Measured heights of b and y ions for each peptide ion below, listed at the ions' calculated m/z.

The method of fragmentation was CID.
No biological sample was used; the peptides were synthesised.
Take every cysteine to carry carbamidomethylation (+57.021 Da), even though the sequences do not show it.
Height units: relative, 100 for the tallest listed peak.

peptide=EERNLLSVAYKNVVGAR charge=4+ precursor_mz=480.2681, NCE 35
175.119(1%) (y1)
201.627(2%) (y4^2)
303.178(45%) (y3)
308.182(2%) (y6^2)
321.664(4%) (b5^2)
359.545(7%) (y10^3)
372.230(2%) (y7^2)
378.206(30%) (b6^2)
388.556(15%) (y11^3)
402.246(12%) (y4)
421.722(6%) (b7^2)
426.251(3%) (y12^3)
453.761(22%) (y8^2)
463.945(1%) (y13^3)
471.256(29%) (b8^2)
489.280(70%) (y9^2)
501.314(1%) (y5)
506.775(16%) (b9^2)
538.814(14%) (y10^2)
539.298(43%) (b14^3)
553.993(2%) (y15^3)
582.330(100%) (y11^2)
588.306(3%) (b10^2)
615.357(4%) (y6)
638.872(7%) (y12^2)
642.321(8%) (b5)
652.354(2%) (b11^2)
709.375(16%) (b12^2)
755.405(6%) (b6)
758.910(24%) (b13^2)
842.437(2%) (b7)

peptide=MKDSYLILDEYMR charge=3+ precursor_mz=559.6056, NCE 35
175.119(4%) (y1)
231.604(1%) (b4^2)
235.115(3%) (y3^2)
260.143(8%) (b2)
306.159(8%) (y2)
357.150(7%) (y5^2)
369.678(5%) (b6^2)
375.170(2%) (b3)
413.692(37%) (y6^2)
426.220(38%) (b7^2)
462.202(2%) (b4)
469.223(45%) (y3)
470.234(35%) (y7^2)
482.762(31%) (b8^2)
526.776(6%) (y8^2)
540.276(34%) (b9^2)
598.265(26%) (y4)
604.797(19%) (b10^2)
608.308(2%) (y9^2)
625.265(4%) (b5)
686.329(6%) (b11^2)
709.337(2%) (y11^2)
713.292(100%) (y5)
738.349(35%) (b6)
751.849(9%) (b12^2)
773.385(3%) (y12^2)
826.376(51%) (y6)
851.433(53%) (b7)
939.460(5%) (y7)
964.517(7%) (b8)

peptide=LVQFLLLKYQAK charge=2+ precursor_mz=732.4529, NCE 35
213.160(3%) (b2)
218.150(6%) (y2)
341.218(23%) (b3)
346.208(8%) (y3)
375.729(10%) (y6^2)
488.287(29%) (b4)
509.272(93%) (y4)
559.852(3%) (b9^2)
562.347(12%) (y9^2)
601.371(34%) (b5)
623.882(2%) (b10^2)
626.377(100%) (y10^2)
637.367(75%) (y5)
659.400(4%) (b11^2)
675.911(32%) (y11^2)
714.455(63%) (b6)
750.451(79%) (y6)
827.539(44%) (b7)
863.535(89%) (y7)
955.634(6%) (b8)
976.619(53%) (y8)
1118.697(16%) (b9)
1123.687(54%) (y9)
1246.756(17%) (b10)
1251.746(20%) (y10)
1317.793(15%) (b11)

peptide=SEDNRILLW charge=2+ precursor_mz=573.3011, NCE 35
205.097(34%) (y1)
217.082(3%) (b2)
318.181(39%) (y2)
414.714(3%) (b7^2)
431.265(5%) (y3)
471.256(15%) (b8^2)
544.349(5%) (y4)
602.253(7%) (b5)
715.337(17%) (b6)
814.493(2%) (y6)
828.421(59%) (b7)
929.520(8%) (y7)
941.505(100%) (b8)

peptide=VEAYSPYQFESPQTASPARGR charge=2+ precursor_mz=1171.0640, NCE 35
556.331(2%) (y5)
564.299(2%) (y11^2)
643.363(2%) (y6)
647.304(2%) (b6)
766.384(1%) (y14^2)
810.367(1%) (b7)
815.448(2%) (y8)
896.442(12%) (y16^2)
938.425(2%) (b8)
939.958(7%) (y17^2)
1021.490(6%) (y18^2)
1040.560(6%) (y10)
1057.009(100%) (y19^2)
1084.008(1%) (b20^2)
1085.494(4%) (b9)
1121.530(2%) (y20^2)
1127.592(26%) (y11)
1214.536(4%) (b10)
1256.634(2%) (y12)
1403.703(2%) (y13)